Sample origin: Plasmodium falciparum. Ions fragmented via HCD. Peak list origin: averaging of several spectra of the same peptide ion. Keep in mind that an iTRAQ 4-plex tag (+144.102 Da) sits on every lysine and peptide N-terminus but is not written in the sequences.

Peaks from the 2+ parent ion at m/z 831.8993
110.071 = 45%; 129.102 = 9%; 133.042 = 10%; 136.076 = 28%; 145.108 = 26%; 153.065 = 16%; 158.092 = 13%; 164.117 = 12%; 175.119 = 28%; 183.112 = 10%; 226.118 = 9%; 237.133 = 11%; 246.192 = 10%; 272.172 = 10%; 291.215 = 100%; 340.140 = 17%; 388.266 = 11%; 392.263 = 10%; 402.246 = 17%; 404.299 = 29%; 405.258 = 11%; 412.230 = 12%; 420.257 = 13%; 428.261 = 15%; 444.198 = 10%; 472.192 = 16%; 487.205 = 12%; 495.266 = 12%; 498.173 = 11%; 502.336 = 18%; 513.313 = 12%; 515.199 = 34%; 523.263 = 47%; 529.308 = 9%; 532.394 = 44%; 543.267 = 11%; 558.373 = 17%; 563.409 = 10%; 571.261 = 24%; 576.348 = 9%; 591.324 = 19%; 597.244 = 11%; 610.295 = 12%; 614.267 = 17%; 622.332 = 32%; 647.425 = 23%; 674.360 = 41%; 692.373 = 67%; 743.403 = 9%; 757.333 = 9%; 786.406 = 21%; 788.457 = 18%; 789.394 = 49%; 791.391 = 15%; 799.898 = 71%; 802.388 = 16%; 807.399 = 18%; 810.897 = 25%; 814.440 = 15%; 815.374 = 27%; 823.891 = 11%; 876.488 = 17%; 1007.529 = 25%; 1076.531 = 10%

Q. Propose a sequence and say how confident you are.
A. SYQSM(ox)VDTYGVPR
Probability: 0.99

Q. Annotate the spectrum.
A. y1 175.12, y2 272.17, y4 428.26, y5 591.32, y6 692.37, y7 807.40, b3 523.26, b4 610.30, b5 757.33, y1-NH3 158.09, y6-H2O 674.36, y7-H2O 789.39, y10-CH4SO 1076.53, a3 495.27, precursor-CH4SO++ 799.90, imm. Y 136.08, intact tag 145.11

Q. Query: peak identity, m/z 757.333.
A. The identity of the m/z 757.333 peak is b5: the first 5 residues (SYQSM), charge 1+.